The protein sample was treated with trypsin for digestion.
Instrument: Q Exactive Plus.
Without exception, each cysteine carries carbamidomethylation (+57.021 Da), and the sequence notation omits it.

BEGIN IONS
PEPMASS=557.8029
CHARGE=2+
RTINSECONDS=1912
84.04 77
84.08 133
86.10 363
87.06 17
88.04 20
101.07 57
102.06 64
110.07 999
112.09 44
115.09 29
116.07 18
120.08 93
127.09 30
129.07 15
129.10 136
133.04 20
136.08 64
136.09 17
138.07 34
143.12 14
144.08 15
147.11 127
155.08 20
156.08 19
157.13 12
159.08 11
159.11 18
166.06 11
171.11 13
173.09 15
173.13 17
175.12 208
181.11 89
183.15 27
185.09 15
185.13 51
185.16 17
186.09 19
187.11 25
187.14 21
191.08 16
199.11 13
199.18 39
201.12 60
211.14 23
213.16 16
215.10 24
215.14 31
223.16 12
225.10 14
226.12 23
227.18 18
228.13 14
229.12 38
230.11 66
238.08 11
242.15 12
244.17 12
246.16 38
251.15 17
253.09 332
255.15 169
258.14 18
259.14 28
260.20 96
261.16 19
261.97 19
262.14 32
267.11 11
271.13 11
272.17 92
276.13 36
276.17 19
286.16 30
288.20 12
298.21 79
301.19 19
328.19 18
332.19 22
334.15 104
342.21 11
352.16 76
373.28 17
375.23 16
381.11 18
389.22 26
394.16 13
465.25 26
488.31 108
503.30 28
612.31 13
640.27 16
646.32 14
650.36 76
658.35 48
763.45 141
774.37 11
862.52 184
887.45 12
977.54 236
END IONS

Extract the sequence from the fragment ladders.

Precursor m/z = 557.8029, charge = 2+, neutral mass = 1113.591 Da.

y-ion series, C-terminus onward, starting at 19.018 (water plus a proton):
y1 175.12: +156.10 = R
y2 276.17: +101.05 = T
y3 375.23: +99.06 = V
y4 503.30: +128.07 = Q
y5 650.36: +147.06 = F
y6 763.45: +113.09 = L/I
y7 862.52: +99.07 = V
y8 977.54: +115.02 = D
How far from the last y ion to MH+? 137.06 = H

b ladder, starting at 1.007 for a proton, read from the N-terminus:
b2 253.09: +252.08 = maybe D + H; order not shown
b3 352.16: +99.07 = V
b4 465.25: +113.09 = L/I
b5 612.31: +147.06 = F

With a calculated mass of 1113.593 Da, HDVLFQVTR is the matched peptide. Note that the steps do not separate L from I.

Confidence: confident, 99%
Peak identities: y(1) +R = 175.12; y(2) +T = 276.17; y(3) +V = 375.23; y(4) +Q = 503.30; y(5) +F = 650.36; y(6) +L = 763.45; y(7) +V = 862.52; y(8) +D = 977.54; b(2) +HD = 253.09; b(3) +V = 352.16; b(4) +L = 465.25; b(5) +F = 612.31; y(2)-NH3 = 259.14; b(3)-H2O = 334.15; a(2) = 225.10; int VT-CO = 173.13; int VL-CO = 185.16; int DV-CO = 187.11; int VT = 201.12; int VL = 213.16; int DV = 215.10; int QV = 228.13; int FQ = 276.13; int DVL = 328.19; int LFQ = 389.22; Q-NH3 immonium = 84.04; L/I immonium = 86.10; D immonium = 88.04; Q immonium = 101.07; H immonium = 110.07; R-NH3 immonium = 112.09; F immonium = 120.08